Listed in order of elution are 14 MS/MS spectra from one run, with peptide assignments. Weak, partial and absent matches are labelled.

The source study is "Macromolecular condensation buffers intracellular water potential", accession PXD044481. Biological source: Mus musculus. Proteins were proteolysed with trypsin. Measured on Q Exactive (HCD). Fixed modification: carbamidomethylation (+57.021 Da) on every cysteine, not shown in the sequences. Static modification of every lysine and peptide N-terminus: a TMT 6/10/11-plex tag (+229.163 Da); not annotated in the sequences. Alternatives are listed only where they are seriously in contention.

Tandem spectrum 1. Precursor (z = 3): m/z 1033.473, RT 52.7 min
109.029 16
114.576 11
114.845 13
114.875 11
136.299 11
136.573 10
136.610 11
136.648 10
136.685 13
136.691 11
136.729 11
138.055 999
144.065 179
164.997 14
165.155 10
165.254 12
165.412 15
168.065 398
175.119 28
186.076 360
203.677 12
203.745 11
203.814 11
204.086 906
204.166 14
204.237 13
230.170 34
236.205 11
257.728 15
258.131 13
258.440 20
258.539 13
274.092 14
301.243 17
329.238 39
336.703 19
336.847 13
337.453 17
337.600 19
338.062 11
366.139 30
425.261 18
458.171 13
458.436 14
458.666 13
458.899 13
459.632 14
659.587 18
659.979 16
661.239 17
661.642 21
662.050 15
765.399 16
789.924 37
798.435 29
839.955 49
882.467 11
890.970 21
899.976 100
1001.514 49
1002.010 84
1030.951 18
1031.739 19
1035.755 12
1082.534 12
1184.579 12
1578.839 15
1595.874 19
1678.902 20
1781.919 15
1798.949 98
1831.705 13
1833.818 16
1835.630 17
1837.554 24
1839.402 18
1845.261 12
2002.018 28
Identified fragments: 175.119 is y1; 425.261 is y3; 765.399 is y7; 329.238 is b1; 301.243 is a1; 138.055 is HexNAc fragment oxonium; 144.065 is HexNAc fragment oxonium; 168.065 is HexNAc-2H2O oxonium; 186.076 is HexNAc-H2O oxonium; 204.086 is HexNAc oxonium; 366.139 is HexHexNAc oxonium; 798.435 is Y0(2+); 899.976 is Y1(2+); 1001.514 is Y2(2+); 1082.534 is Y3(2+); 1595.874 is Y0; 1798.949 is Y1; 2002.018 is Y2; 230.170 is whole tag; 1002.010 is Y2(2+)+i
Putative IDs:
- VVNSTTGPGEHLR with an N-glycan of about 1502 Da, composition not settled, taking the precursor as the M+1 isotope peak [0.90]

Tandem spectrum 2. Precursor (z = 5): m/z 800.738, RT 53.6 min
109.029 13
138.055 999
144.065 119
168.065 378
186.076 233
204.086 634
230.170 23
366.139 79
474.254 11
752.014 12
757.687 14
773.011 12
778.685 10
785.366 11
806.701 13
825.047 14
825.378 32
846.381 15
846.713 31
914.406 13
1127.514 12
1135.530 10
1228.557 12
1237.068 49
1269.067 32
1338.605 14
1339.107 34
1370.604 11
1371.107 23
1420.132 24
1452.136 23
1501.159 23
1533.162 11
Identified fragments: nothing assigned
Putative IDs: no reliable match

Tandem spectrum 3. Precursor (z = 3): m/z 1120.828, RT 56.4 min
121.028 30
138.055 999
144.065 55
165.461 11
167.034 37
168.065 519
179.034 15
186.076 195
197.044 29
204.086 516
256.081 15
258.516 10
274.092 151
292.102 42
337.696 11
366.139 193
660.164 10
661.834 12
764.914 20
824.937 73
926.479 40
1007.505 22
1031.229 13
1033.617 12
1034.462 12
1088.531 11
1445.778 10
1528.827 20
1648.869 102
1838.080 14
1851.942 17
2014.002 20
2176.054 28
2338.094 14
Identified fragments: nothing assigned
Putative IDs: not identified

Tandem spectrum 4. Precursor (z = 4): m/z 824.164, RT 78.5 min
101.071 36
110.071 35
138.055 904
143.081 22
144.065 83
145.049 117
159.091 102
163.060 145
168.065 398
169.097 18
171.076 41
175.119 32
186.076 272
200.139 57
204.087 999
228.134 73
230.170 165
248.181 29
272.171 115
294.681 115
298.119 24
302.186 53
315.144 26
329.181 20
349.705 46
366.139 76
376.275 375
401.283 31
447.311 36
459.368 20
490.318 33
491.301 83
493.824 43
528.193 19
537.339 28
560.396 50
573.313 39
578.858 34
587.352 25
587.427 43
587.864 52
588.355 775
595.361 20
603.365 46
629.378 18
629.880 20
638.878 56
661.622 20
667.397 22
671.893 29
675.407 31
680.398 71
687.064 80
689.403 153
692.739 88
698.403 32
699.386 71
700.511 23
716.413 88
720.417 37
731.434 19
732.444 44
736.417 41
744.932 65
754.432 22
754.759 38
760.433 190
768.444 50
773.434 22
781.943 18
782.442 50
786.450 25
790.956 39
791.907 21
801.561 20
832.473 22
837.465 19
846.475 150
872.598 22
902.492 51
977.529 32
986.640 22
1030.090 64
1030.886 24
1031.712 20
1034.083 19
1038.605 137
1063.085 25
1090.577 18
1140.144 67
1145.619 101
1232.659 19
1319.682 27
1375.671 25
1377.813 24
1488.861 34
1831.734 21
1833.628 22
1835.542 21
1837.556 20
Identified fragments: 376.275 is y1; 491.301 is y2; 588.355 is y3; 294.681 is y3(2+); 716.413 is y4; 902.492 is y5; 1090.577 is y7; 587.427 is b1; 700.511 is b2; 801.561 is b3; 401.283 is b3(2+); 872.598 is b4; 986.640 is b5; 493.824 is b5(2+); 537.339 is b6(2+); 587.864 is b7(2+); 1488.861 is b9; 744.932 is b9(2+); 698.403 is y4-18; 699.386 is y4-17; 349.705 is y4-18(2+); 578.858 is b7-18(2+); 671.893 is b8-18(2+); 736.417 is b9-17(2+); 138.055 is HexNAc fragment oxonium; 144.065 is HexNAc fragment oxonium; 168.065 is HexNAc-2H2O oxonium; 186.076 is HexNAc-H2O oxonium; 204.087 is HexNAc oxonium; 366.139 is HexHexNAc oxonium; 528.193 is Hex2HexNAc oxonium; 692.739 is Y0(3+); 760.433 is Y1(3+); 1038.605 is Y0(2+); 1140.144 is Y1(2+); 315.144 is int(WQ); 101.071 is imm. Q; 159.091 is imm. W; 230.170 is whole tag
Putative IDs:
- KITAN(HexNAc2Hex5)STWQPDK selected as M+1 [0.90]
Calculated monoisotopic mass: 3291.6212 Da | Matched intensity: 69% | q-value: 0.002 | From protein: Complement C1s-1 subcomponent (C1s1, E9Q6C2)

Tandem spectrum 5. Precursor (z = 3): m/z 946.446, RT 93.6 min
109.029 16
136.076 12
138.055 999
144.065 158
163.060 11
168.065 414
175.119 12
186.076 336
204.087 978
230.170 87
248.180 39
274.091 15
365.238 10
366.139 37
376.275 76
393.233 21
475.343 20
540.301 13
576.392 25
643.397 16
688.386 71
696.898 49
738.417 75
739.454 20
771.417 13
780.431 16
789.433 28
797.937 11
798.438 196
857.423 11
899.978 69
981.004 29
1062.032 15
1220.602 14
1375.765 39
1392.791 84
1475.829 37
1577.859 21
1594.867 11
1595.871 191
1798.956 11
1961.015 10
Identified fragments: 376.275 is y1; 475.343 is y2; 576.392 is y3; 739.454 is y4; 393.233 is b1; 540.301 is b2; 365.238 is a1; 138.055 is HexNAc fragment oxonium; 144.065 is HexNAc fragment oxonium; 168.065 is HexNAc-2H2O oxonium; 186.076 is HexNAc-H2O oxonium; 204.087 is HexNAc oxonium; 366.139 is HexHexNAc oxonium; 696.898 is Y0(2+); 798.438 is Y1(2+); 899.978 is Y2(2+); 981.004 is Y3(2+); 1062.032 is Y4(2+); 1392.791 is Y0; 1595.871 is Y1; 1798.956 is Y2; 1961.015 is Y3; 136.076 is imm. Y; 230.170 is whole tag
Putative IDs:
- YFNYTVK with an N-glycan of about 1445 Da, composition not settled [0.90]

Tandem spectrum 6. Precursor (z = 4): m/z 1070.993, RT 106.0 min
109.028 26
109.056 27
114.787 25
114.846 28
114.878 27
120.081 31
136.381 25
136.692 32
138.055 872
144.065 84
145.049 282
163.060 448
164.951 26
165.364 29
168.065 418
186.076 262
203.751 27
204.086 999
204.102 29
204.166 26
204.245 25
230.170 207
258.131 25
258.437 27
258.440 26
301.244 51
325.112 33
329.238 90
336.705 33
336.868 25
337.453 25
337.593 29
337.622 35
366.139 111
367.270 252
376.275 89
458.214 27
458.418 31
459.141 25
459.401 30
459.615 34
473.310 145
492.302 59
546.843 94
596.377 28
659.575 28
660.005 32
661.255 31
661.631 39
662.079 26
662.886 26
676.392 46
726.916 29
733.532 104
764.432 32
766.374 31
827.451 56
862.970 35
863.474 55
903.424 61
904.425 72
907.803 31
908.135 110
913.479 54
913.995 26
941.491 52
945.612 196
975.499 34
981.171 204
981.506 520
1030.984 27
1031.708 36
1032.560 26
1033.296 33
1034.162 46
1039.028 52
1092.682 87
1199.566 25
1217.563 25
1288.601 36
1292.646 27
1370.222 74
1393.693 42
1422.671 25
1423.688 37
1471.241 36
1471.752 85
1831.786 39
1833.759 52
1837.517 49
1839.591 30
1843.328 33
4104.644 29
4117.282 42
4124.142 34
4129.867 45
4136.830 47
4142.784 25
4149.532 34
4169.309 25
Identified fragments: 376.275 is y1; 733.532 is y2; 367.270 is y2(2+); 945.612 is y4; 473.310 is y4(2+); 1092.682 is y5; 546.843 is y5(2+); 596.377 is y6(2+); 676.392 is y7(2+); 726.916 is y8(2+); 827.451 is y11(2+); 862.970 is y12(2+); 329.238 is b1; 492.302 is b2; 766.374 is b4; 1199.566 is b9; 301.244 is a1; 138.055 is HexNAc fragment oxonium; 144.065 is HexNAc fragment oxonium; 168.065 is HexNAc-2H2O oxonium; 186.076 is HexNAc-H2O oxonium; 204.086 is HexNAc oxonium; 366.139 is HexHexNAc oxonium; 913.479 is Y0(3+); 981.171 is Y1(3+); 1471.241 is Y1(2+); 120.081 is imm. F; 230.170 is whole tag; 863.474 is y12(2+)+i; 981.506 is Y1(3+)+i; 1471.752 is Y1(2+)+i
Putative IDs:
- VYCN(HexNAc2Hex7)FTAGGSTCVFPDKK selected as M+2 [0.90]
Calculated monoisotopic mass: 4277.9461 Da | Matched intensity: 64% | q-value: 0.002 | From protein: Collagen alpha-1(V) chain (Col5a1, O88207)

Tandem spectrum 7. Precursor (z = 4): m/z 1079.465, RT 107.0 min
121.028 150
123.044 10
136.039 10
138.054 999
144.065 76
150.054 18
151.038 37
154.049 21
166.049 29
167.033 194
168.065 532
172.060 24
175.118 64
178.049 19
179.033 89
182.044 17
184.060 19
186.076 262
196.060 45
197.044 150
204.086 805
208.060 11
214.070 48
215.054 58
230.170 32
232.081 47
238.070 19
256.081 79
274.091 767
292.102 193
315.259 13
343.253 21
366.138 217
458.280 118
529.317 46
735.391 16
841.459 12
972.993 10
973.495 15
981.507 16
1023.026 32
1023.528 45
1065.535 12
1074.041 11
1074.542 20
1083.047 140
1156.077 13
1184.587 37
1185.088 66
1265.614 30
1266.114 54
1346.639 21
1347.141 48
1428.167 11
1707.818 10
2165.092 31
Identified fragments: 175.118 is y1; 343.253 is b1; 458.280 is b2; 529.317 is b3; 841.459 is b6; 315.259 is a1; 138.054 is HexNAc fragment oxonium; 144.065 is HexNAc fragment oxonium; 168.065 is HexNAc-2H2O oxonium; 186.076 is HexNAc-H2O oxonium; 204.086 is HexNAc oxonium; 274.091 is NeuAc-H2O oxonium; 292.102 is NeuAc oxonium; 366.138 is HexHexNAc oxonium; 981.507 is Y0(2+); 1083.047 is Y1(2+); 1156.077 is Y1+Fuc(2+); 1184.587 is Y2(2+); 1265.614 is Y3(2+); 1346.639 is Y4(2+); 2165.092 is Y1; 230.170 is whole tag; 1185.088 is Y2(2+)+i; 1266.114 is Y3(2+)+i; 1347.141 is Y4(2+)+i
Putative IDs:
- LDAPTNLQFVN(HexNAc4Hex5Fuc1NeuAc2)ETDR selected as M+2 [0.90]
Calculated monoisotopic mass: 4311.8361 Da | Matched intensity: 78% | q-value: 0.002 | From protein: Fibronectin (Fn1, P11276)

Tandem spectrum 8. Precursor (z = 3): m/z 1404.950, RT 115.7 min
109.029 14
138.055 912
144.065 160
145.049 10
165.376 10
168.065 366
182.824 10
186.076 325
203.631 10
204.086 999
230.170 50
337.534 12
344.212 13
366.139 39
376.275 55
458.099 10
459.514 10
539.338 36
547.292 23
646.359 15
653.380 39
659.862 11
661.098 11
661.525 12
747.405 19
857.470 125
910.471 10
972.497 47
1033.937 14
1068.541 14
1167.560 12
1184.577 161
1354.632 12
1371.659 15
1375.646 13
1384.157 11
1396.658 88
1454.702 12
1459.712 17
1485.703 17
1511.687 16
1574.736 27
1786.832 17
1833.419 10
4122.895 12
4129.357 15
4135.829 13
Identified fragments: 376.275 is y1; 539.338 is y2; 653.380 is y3; 857.470 is y5; 972.497 is y6; 1184.577 is y8; 1396.658 is y10; 1511.687 is y11; 344.212 is b1; 1371.659 is b10; 1167.560 is y8-17; 1354.632 is b10-17; 138.055 is HexNAc fragment oxonium; 144.065 is HexNAc fragment oxonium; 168.065 is HexNAc-2H2O oxonium; 186.076 is HexNAc-H2O oxonium; 204.086 is HexNAc oxonium; 366.139 is HexHexNAc oxonium; 1384.157 is Y0(2+); 1485.703 is Y1(2+); 230.170 is whole tag
Putative IDs:
- NVTYGTYLDDPDPDDGFNYK carrying about 1445 Da of N-glycan of unsettled composition, taking the precursor as the M+1 isotope peak [0.90]

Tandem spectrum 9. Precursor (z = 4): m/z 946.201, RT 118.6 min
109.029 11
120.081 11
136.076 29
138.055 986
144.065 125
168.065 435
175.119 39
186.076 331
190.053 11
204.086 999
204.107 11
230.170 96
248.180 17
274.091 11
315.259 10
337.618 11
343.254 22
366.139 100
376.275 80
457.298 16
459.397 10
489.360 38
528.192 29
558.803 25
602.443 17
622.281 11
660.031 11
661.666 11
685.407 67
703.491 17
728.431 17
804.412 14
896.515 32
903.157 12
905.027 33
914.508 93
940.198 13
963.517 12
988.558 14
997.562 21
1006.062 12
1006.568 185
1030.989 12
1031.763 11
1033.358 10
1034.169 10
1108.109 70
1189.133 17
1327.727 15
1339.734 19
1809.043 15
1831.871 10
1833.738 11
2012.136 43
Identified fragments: 376.275 is y1; 489.360 is y2; 602.443 is y3; 703.491 is y4; 343.254 is b1; 457.298 is b2; 685.407 is b4; 315.259 is a1; 138.055 is HexNAc fragment oxonium; 144.065 is HexNAc fragment oxonium; 168.065 is HexNAc-2H2O oxonium; 186.076 is HexNAc-H2O oxonium; 204.086 is HexNAc oxonium; 366.139 is HexHexNAc oxonium; 528.192 is Hex2HexNAc oxonium; 905.027 is Y0(2+); 1006.568 is Y1(2+); 1108.109 is Y2(2+); 1189.133 is Y3(2+); 1809.043 is Y0; 2012.136 is Y1; 136.076 is imm. Y; 230.170 is whole tag
Putative IDs:
- LNLDGSNYTLLK, glycosylated (about 1972 Da of glycan, composition uncertain), taking the precursor as the M+1 isotope peak [0.90]

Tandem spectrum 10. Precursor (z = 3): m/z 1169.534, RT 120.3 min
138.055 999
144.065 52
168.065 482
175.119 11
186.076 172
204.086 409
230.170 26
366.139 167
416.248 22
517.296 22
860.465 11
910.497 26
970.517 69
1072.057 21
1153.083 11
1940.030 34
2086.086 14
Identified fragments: 175.119 is y1; 416.248 is b1; 517.296 is b2; 910.497 is b6-18; 138.055 is HexNAc fragment oxonium; 144.065 is HexNAc fragment oxonium; 168.065 is HexNAc-2H2O oxonium; 186.076 is HexNAc-H2O oxonium; 204.086 is HexNAc oxonium; 366.139 is HexHexNAc oxonium; 970.517 is Y1(2+); 1072.057 is Y2(2+); 1153.083 is Y3(2+); 1940.030 is Y1; 2086.086 is Y1+Fuc; 230.170 is whole tag
Putative IDs:
- WTPLN(HexNAc4Hex5Fuc1)SSTIIGYR selected as M+1 [0.90]
Calculated monoisotopic mass: 3504.5855 Da | Matched intensity: 100% | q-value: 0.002 | From protein: Fibronectin (Fn1, P11276)

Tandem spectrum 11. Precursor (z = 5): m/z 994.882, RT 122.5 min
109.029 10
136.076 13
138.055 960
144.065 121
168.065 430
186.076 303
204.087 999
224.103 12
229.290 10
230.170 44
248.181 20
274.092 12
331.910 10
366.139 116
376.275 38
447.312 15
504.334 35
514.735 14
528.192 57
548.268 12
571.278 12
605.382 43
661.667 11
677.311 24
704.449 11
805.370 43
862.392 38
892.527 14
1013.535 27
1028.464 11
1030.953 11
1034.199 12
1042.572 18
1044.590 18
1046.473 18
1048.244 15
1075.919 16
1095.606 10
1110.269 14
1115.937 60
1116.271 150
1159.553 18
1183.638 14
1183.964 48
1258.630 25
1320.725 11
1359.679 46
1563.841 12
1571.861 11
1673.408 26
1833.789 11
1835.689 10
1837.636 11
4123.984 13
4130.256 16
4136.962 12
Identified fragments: 376.275 is y1; 447.312 is y2; 504.334 is y3; 605.382 is y4; 704.449 is y5; 892.527 is y12(2+); 548.268 is b3; 677.311 is b4; 805.370 is b5; 862.392 is b6; 1046.473 is b8; 1159.553 is b9; 1258.630 is b10; 1359.679 is b11; 1013.535 is b15(2+); 1028.464 is b8-18; 138.055 is HexNAc fragment oxonium; 144.065 is HexNAc fragment oxonium; 168.065 is HexNAc-2H2O oxonium; 186.076 is HexNAc-H2O oxonium; 204.087 is HexNAc oxonium; 366.139 is HexHexNAc oxonium; 528.192 is Hex2HexNAc oxonium; 1048.244 is Y0(3+); 1115.937 is Y1(3+); 1183.638 is Y2(3+); 1571.861 is Y0(2+); 1673.408 is Y1(2+); 230.170 is whole tag; 1116.271 is Y1(3+)+i; 1183.964 is Y2(3+)+i
Putative IDs:
- GTCEQGPSIVTPPKDIWN(HexNAc5Hex5)VTGAK selected as M+2 [0.90]
Calculated monoisotopic mass: 4967.3711 Da | Matched intensity: 92% | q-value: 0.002 | From protein: Insulin-like growth factor-binding protein 7 (Igfbp7, Q61581)

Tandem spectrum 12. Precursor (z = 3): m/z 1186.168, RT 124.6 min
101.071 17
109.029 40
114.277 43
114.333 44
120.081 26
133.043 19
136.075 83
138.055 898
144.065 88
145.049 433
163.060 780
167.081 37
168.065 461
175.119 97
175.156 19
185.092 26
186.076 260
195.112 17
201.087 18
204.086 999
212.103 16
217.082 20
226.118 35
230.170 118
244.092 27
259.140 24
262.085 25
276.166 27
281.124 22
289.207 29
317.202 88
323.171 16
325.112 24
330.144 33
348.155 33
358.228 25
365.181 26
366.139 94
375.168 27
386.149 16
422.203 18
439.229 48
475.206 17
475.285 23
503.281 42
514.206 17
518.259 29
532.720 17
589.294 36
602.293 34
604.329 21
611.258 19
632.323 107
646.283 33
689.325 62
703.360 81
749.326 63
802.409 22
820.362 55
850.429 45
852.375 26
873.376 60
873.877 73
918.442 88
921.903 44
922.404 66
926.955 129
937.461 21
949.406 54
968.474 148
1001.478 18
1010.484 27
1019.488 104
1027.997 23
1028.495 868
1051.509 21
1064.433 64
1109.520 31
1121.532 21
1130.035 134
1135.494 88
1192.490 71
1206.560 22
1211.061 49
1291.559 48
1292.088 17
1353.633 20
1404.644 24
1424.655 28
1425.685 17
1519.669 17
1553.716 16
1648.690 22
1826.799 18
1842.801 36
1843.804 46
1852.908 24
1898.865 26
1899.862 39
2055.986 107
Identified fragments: 175.119 is y1; 276.166 is y2; 439.229 is y3; 602.293 is y4; 689.325 is y5; 802.409 is y6; 317.202 is b1; 503.281 is b2; 632.323 is b3; 703.360 is b4; 850.429 is b5; 937.461 is b6; 1051.509 is b7; 259.140 is y2-17; 422.203 is y3-17; 289.207 is a1; 475.285 is a2; 604.329 is a3; 138.055 is HexNAc fragment oxonium; 144.065 is HexNAc fragment oxonium; 168.065 is HexNAc-2H2O oxonium; 186.076 is HexNAc-H2O oxonium; 204.086 is HexNAc oxonium; 366.139 is HexHexNAc oxonium; 926.955 is Y0(2+); 1028.495 is Y1(2+); 1130.035 is Y2(2+); 1211.061 is Y3(2+); 1292.088 is Y4(2+); 1852.908 is Y0; 2055.986 is Y1; 201.087 is int(EA); 330.144 is int(EAF-18); 348.155 is int(EAF); 120.081 is imm. F; 136.075 is imm. Y; 230.170 is whole tag
Putative IDs:
- SWEAFSN(HexNAc2Hex8)LSYYTR selected as M+1 [0.90]
Calculated monoisotopic mass: 3554.4808 Da | Matched intensity: 61% | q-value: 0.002 | From protein: Prostaglandin G/H synthase 2 (Ptgs2, Q05769)

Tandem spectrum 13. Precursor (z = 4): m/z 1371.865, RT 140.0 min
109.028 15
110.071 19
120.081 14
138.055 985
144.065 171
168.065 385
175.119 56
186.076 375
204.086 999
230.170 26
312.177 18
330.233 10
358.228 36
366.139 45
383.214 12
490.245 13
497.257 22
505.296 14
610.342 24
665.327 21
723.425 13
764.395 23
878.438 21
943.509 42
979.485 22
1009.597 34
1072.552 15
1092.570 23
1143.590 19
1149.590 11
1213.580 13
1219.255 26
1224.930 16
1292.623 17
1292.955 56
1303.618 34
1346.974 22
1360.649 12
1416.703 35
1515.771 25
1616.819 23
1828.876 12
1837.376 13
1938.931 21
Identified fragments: nothing assigned
Putative IDs: not identified

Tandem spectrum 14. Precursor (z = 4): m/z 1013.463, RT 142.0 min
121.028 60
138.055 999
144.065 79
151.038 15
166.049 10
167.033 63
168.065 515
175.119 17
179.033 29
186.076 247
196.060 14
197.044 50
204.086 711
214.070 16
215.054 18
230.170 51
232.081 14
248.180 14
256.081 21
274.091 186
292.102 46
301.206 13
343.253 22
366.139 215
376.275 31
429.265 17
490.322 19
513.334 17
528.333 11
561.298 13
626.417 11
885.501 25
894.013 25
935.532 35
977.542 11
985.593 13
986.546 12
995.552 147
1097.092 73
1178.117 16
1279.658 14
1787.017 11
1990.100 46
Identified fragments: 175.119 is y1; 561.298 is y5; 301.206 is b1; 429.265 is b2; 528.333 is b3; 138.055 is HexNAc fragment oxonium; 144.065 is HexNAc fragment oxonium; 168.065 is HexNAc-2H2O oxonium; 186.076 is HexNAc-H2O oxonium; 204.086 is HexNAc oxonium; 366.139 is HexHexNAc oxonium; 894.013 is Y0(2+); 995.552 is Y1(2+); 1097.092 is Y2(2+); 1178.117 is Y3(2+); 1787.017 is Y0; 1990.100 is Y1; 230.170 is whole tag
Putative IDs:
- AQVANLSSLLGELSR carrying about 2264 Da of N-glycan of unsettled composition [0.90]